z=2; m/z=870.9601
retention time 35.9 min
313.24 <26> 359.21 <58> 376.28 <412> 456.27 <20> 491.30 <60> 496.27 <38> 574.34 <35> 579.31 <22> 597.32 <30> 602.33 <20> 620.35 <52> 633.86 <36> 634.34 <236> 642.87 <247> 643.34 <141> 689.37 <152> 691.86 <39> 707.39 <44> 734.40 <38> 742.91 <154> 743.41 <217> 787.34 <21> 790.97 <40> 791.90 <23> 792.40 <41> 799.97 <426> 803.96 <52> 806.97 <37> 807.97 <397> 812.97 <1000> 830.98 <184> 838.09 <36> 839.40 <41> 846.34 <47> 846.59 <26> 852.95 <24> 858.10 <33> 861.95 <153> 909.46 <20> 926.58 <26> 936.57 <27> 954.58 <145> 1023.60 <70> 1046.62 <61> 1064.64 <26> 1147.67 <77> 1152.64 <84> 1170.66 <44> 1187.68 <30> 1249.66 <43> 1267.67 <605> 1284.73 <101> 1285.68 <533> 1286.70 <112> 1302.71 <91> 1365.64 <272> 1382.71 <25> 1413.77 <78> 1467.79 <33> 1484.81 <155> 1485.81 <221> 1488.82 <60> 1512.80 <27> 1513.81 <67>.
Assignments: 376.28 [y1], 491.30 [y2], 620.35 [y3], 787.34 [y4], 1382.71 [y7], 691.86 [y7^2], 359.21 [b1], 496.27 [b2], 597.32 [b3], 954.58 [b4], 1365.64 [b7], 602.33 [y3-H2O], 689.37 [y4-H3PO4], 1046.62 [y5-H3PO4], 1147.67 [y6-H3PO4], 574.34 [y6-H3PO4^2], 1284.73 [y7-H3PO4], 642.87 [y7-H3PO4^2], 579.31 [b3-H2O], 936.57 [b4-H2O], 1023.60 [b5-H3PO4], 1152.64 [b6-H3PO4], 1267.67 [b7-H3PO4], 634.34 [b7-H3PO4^2], 926.58 [a4], 861.95 [precursor-H2O^2]
Candidates, best first:
  [TMT6plex]-EHTK[TMT6plex]S[Phospho]EDK[TMT6plex], probability 99%
PTMs: a TMT 6/10/11-plex tag on the N-terminus, a TMT 6/10/11-plex tag on K4, phosphorylation on S5 and a TMT 6/10/11-plex tag on K8; Molecular formula: C63[13C]12H125N15[15N]3O26P; Calculated monoisotopic mass: 1739.9064 Da; Mass error: -0.4 ppm; Cleavages seen: 7 of 7; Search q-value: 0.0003; Observed mass: 1739.906 Da

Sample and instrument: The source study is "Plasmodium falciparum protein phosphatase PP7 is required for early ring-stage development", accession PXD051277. The sample is from Plasmodium falciparum 3D7. Recorded for this sample: strain: 3D7 DiCre PP7-HA:loxP; material: schizonts (saponin-lysed parasite pellet); medium: RPMI 1640 with Albumax II in human erythrocytes; extract: SMOAC phosphopeptide enrichment, basic reversed-phase fractionation; tmt channels: vehicle (DMSO) vs rapamycin-induced PP7 disruption, 5 each; fraction: fraction 4. Peptides were generated by digestion with trypsin. Peptides were fragmented with CID and the spectra were recorded on Orbitrap Eclipse.